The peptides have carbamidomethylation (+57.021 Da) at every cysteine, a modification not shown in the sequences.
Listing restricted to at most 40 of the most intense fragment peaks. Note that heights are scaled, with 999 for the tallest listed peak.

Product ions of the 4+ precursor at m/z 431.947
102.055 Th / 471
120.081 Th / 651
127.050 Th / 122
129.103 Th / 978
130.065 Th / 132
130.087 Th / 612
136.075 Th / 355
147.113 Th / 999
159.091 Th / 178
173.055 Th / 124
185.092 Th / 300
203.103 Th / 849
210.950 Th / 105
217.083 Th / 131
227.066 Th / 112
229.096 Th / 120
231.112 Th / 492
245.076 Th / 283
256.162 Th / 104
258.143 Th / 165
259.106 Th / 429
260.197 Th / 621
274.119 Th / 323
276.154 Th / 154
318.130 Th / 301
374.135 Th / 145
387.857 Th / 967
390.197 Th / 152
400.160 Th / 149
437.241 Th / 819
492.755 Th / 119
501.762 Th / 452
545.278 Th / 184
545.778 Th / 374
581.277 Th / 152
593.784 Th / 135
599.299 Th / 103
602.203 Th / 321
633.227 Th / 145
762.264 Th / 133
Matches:
  EFDEDSEDRLVNEK, 90%
Modified residues: none
Elemental formula: C71H109N19O31
Intensity explained: 52%
Bond coverage: 6 of 13
Protein match: Septin-9 (SEPTIN9, Q9UHD8)
Matched peaks: 102.06 a1, 120.08 imm(F), 129.10 y1-H2O, 130.09 y1-NH3, 147.11 y1, 217.08 internal SE, 227.07 internal DE-H2O, 245.08 internal DE, 258.14 y2-H2O, 259.11 b2-H2O, 276.15 y2, 374.14 b3-H2O, 390.20 y3, 437.24 y7^2+, 492.76 y8-H2O^2+, 501.76 y8^2+, 545.28 y9^2+, 593.78 y10-H2O^2+

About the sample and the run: organism=Homo sapiens. Recorded for this sample: material: colorectal tissue, microdissected cells (FFPE); clinical group: adenoma. enzyme=trypsin. Fragment ions were generated by HCD.